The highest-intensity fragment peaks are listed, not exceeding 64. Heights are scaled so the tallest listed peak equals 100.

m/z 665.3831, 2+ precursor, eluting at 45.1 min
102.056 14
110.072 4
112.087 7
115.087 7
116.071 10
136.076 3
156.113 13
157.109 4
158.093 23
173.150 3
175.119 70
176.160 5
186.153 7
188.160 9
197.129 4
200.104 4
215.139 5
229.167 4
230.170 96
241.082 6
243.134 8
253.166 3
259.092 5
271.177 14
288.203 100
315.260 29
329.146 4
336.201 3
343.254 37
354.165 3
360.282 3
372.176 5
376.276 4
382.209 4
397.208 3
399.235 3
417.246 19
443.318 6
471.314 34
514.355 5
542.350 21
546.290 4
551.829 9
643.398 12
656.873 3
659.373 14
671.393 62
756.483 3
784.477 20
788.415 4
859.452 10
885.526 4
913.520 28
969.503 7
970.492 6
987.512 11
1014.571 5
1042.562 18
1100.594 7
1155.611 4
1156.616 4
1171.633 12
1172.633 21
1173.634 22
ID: [+229.1629]-LQAEIEELR
Confidence: 50%
Other candidates: [+229.1629]-LQAELEELR, 50%
Peaks accounted for for the first candidate: 288.203 y2 | 230.170 whole tag | 175.119 y1 | 671.393 b4 | 343.254 b1 | 471.314 b2 | 315.260 a1 | 913.520 b6 | 158.093 y1-NH3 | 542.350 b3 | 784.477 b5 | 417.246 y3 | 1042.562 b7 | 659.373 y5 | 102.056 imm. E | 271.177 y2-NH3 | 643.398 a4 | 987.512 y8 | 859.452 y7 | 243.134 int EI | 969.503 y8-H2O | 112.087 imm. R-NH3 | 970.492 y8-NH3 | 443.318 a2 | 241.082 int EE-H2O | 215.139 int EI-CO | 514.355 a3 | 372.176 int EIE | 1014.571 a7 | 259.092 int EE | 157.109 y1-H2O | 329.146 int QAE | 546.290 y4 | 200.104 int QA | 788.415 y6 | 885.526 a6 | 756.483 a5 | 656.873 precursor-NH3++ | 354.165 int EIE-H2O | 399.235 y3-H2O

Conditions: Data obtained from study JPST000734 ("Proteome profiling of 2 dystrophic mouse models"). Sample from Mus musculus. Experimental condition: strain: C57BL/6 background; material: tibialis anterior muscle; health: mixed: healthy and Duchenne muscular dystrophy models; time: 80 weeks of age; multiplexed genotypes: wild type, mdx, mdx52 (3 mice each); fraction: IEF fraction 34. The proteins underwent trypsin digestion. Fragment spectra were generated by HCD and measured on Q Exactive.